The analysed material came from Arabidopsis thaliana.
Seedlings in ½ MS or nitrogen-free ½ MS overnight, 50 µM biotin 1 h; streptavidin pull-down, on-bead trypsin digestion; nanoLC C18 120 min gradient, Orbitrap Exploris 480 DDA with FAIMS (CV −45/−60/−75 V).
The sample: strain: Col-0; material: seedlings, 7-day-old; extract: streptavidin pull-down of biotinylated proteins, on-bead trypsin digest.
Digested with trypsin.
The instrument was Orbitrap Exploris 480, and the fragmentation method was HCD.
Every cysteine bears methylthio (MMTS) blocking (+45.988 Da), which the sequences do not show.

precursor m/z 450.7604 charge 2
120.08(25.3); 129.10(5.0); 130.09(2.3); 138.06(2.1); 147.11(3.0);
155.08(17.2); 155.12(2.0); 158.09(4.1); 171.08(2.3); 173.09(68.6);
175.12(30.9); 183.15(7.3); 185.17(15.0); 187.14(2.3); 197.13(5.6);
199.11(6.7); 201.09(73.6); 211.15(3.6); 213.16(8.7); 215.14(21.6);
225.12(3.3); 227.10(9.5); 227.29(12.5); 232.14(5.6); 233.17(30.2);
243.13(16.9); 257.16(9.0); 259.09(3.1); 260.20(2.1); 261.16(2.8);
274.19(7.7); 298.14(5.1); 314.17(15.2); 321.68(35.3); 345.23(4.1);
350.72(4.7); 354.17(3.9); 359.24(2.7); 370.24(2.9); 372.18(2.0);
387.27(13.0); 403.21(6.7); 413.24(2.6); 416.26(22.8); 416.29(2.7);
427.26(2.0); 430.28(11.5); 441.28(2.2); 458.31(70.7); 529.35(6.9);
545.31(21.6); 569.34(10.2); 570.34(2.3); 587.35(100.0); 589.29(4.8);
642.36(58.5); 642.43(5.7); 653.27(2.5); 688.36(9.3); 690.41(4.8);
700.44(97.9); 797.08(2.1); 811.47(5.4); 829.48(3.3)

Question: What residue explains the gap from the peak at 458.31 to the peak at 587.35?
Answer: The step is 129.04; glutamate (E) has residue mass 129.04 and matches it.

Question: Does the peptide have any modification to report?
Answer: No modification to report.

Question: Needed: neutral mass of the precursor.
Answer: With 1.00728 as the proton mass, (m/z − 1.00728) × 2 = 899.506 Da.

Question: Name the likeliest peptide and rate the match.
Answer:
1) AEIEALVR - very strong, 99%

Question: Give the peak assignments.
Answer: y1-NH3 = 158.09, a2 = 173.09, y1 = 175.12, int(LV-CO) = 185.17, b2 = 201.09, int(LV) = 213.16, int(EI-CO) = 215.14, int(EI-H2O) = 225.12, int(EI) = 243.13, y2-NH3 = 257.16, y2 = 274.19, b3 = 314.17, y6++ = 350.72, int(EIE-H2O) = 354.17, y3-NH3 = 370.24, int(EIE) = 372.18, y3 = 387.27, int(EALV) = 413.24, int(IEAL) = 427.26, y4-NH3 = 441.28, y4 = 458.31, y5-H2O = 569.34, y5 = 587.35, y6 = 700.44, y7-H2O = 811.47, y7 = 829.48

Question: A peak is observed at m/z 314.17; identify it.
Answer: At m/z 314.17: b3, corresponding to the first 3 residues (AEI), charge 1+.

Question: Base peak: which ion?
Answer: What appears at m/z 587.35 is y5, namely the last 5 residues (EALVR), charge 1+.

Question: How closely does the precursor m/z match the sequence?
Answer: The calculated m/z is 450.7611, so the error is -1.5 ppm.